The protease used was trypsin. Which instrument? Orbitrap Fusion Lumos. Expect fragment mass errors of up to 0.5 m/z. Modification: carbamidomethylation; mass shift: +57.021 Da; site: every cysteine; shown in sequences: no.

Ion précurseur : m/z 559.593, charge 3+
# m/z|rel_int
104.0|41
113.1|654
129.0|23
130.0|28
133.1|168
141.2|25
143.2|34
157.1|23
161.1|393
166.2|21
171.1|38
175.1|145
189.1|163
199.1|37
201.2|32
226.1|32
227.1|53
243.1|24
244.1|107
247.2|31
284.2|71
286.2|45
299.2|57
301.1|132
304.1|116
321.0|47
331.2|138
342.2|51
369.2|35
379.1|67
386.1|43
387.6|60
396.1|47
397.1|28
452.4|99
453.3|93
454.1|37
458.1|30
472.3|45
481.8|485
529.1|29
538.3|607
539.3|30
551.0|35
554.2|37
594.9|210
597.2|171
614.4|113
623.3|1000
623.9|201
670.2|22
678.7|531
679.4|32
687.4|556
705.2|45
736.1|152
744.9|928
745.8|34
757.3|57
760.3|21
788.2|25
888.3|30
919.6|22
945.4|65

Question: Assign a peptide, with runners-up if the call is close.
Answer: GMDQGLLGMCPGERR 99%

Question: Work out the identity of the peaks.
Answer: 175.1 y(1), 331.2 y(2), 166.2 y(2)++, 614.4 y(5), 481.8 y(8)++, 538.3 y(9)++, 594.9 y(10)++, 623.3 y(11)++, 687.4 y(12)++, 744.9 y(13)++, 189.1 b(2), 304.1 b(3), 452.4 b(9)++, 157.1 y(1)-H2O, 757.3 y(6)-NH3, 945.4 y(8)-NH3, 736.1 y(13)-H2O++, 171.1 b(2)-H2O, 161.1 a(2), 104.0 imm. M

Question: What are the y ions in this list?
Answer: y1, y2, y5, y8, y9, y10, y11, y12 and y13.

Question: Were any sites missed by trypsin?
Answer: The enzyme failed to cut after R14, giving a count of 1.

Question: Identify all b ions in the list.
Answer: b2, b3 and b9.

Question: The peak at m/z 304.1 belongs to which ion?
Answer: m/z 304.1 is assigned as b(3), that is, the first 3 residues (GMD), charge 1+.